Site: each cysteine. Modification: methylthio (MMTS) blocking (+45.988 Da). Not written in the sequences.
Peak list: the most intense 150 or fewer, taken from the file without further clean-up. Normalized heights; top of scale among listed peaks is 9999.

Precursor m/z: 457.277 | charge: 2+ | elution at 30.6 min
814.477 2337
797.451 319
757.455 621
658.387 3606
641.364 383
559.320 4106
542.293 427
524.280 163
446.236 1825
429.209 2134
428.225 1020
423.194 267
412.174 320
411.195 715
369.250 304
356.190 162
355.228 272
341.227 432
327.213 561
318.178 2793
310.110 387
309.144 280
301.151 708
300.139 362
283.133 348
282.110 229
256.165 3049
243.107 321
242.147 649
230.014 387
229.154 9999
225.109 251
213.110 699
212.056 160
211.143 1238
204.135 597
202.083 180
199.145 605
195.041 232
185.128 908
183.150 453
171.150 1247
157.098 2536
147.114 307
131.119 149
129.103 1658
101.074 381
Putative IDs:
- VGVVIQNGK | 0.99
Mods: none; Monoisotopic mass: 912.5393 Da; Matched intensity: 61%; Cleavages seen: 8 of 8; Observed mass: 912.539 Da; Order taken from the database: none
Fragment annotation: y5 (559.320); y6 (658.387); b3 (256.165); y3 (318.178); b2 (157.098); y8 (814.477); y4-NH3 (429.209); y4 (446.236); a2 (129.103); VV-CO internal (171.150); y4-H2O (428.225); y3-NH3 (301.151); y7 (757.455); VV internal (199.145); y2 (204.135); y5-NH3 (542.293); y6-NH3 (641.364); QN internal (243.107); y8-NH3 (797.451); y1 (147.114); GVVI internal (369.250); b4 (355.228); IQN internal (356.190)

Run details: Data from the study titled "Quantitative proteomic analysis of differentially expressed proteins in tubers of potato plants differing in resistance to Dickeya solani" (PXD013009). The biological material was derived from Solanum tuberosum. Sample conditions: material: tuber tissue. The digestion used trypsin. The peptides were measured on Q Exactive.